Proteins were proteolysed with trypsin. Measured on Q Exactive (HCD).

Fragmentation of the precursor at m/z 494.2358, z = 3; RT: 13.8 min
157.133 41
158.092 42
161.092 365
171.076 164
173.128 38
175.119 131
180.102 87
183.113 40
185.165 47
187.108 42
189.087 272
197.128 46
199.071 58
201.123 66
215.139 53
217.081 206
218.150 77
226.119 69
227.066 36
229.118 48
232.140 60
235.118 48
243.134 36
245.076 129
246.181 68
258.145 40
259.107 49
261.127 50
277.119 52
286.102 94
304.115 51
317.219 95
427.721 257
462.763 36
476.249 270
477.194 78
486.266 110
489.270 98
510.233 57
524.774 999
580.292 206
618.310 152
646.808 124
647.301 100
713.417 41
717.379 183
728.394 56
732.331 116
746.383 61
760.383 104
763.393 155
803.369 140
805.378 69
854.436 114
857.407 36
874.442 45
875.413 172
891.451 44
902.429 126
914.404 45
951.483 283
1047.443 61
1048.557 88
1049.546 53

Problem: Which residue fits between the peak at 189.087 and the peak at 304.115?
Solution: It works out to 115.028, which fits aspartate (D) (residue mass 115.027).

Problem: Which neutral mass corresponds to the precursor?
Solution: That works out to 1479.686 Da: (m/z − 1.00728) × 3.

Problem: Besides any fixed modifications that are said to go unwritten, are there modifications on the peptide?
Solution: Negative.

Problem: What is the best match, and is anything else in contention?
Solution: STDEPPHVEGDAVK
Est. probability: 99%

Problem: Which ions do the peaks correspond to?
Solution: 246.181: y2+, 317.219: y3+, 489.270: y5+, 618.310: y6+, 717.379: y7+, 854.436: y8+, 427.721: y8++, 951.483: y9+, 476.249: y9++, 524.774: y10++, 646.808: y12++, 189.087: b2+, 304.115: b3+, 580.292: y11-H2O++, 171.076: b2-H2O+, 286.102: b3-H2O+, 161.092: a2+, 199.071: internal-TD-H2O, 201.123: internal-VE-CO, 217.081: internal-TD, 227.066: internal-DE-H2O, 229.118: internal-VE, 235.118: internal-PH, 245.076: internal-DE

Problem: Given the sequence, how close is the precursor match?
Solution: Compared with the calculated m/z (494.2353), the error amounts to +1.0 ppm.

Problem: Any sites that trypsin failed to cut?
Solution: No, none.

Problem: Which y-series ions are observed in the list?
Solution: y2, y3, y5, y6, y7, y8, y9, y10 and y12.

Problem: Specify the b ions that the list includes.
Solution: b2 and b3.